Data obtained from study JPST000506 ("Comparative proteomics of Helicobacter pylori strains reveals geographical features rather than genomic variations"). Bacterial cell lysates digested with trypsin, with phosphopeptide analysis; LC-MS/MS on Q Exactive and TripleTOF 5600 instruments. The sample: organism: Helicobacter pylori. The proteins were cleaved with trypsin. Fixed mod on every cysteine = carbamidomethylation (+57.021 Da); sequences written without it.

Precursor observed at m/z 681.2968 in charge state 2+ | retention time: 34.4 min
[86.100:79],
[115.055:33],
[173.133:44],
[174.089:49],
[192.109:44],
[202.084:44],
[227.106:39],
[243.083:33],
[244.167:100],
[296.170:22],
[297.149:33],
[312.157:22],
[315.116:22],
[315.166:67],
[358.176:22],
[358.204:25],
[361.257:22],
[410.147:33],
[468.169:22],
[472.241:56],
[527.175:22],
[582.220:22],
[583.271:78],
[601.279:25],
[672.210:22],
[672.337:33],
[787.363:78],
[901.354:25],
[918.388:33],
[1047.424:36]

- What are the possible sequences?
  NSLEMDAENNPK
Certainty: 0.99

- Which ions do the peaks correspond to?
  174.09	a2
202.08	b2
244.17	y2
315.17	b3
358.20	y3
672.34	y6
787.36	y7
918.39	y8
1047.42	y9